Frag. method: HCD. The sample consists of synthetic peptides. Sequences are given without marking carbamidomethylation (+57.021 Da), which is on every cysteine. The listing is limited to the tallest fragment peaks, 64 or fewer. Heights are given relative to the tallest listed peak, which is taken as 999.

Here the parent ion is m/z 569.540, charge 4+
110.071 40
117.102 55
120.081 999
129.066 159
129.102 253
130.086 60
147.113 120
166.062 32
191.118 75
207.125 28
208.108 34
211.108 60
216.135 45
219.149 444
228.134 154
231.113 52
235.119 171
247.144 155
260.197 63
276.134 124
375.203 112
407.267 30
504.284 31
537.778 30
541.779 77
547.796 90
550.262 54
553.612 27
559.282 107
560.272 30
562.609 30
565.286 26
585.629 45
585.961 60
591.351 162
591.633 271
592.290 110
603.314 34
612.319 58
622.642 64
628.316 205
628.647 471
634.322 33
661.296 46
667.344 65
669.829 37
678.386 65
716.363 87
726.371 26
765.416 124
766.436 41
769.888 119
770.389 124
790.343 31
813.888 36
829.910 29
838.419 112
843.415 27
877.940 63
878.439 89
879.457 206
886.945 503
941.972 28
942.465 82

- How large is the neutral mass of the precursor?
  In daltons, 2274.131, from (m/z − 1.00728) × 4.

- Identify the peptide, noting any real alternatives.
  GAFVQPHSLDESKNSSPSFLK
Match probability: 99%
Not ruled out: nothing close

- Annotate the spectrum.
  imm. F	120.081
y16++	886.945
internal FV-CO	219.149
y16+++	591.633
y1-H2O+	129.102
y8+	879.457
internal PH	235.119
y5+	591.351
b2+	129.066
internal FV	247.144
internal VQ	228.134
b3+	276.134
y14++ iso1	770.389
y7+	765.416
y1+	147.113
y14++	769.888
y15++	838.419
b4+	375.203
y15+++	559.282
y10++	547.796
y16-NH3++	878.439
y19+++	716.363
y17-NH3++	942.465
y18+++	667.344
y6+	678.386
y2+	260.197
y16-H2O++	877.940
y1-NH3+	130.086
y11++	612.319
internal PHSLD	550.262
internal SK	216.135
imm. H	110.071
y12++	669.829
y11-H2O++	603.314
y17+++	634.322
y9++	504.284
y3+	407.267
y15-NH3++	829.910
internal PH-CO	207.125
y17-H2O++	941.972
y13++	726.371
precursor-NH3++++	565.286

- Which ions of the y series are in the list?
  y1, y2, y3, y5, y6, y7, y8, y9, y10, y11, y12, y13, y14, y15, y16, y17, y18 and y19.

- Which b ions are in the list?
  b2, b3 and b4.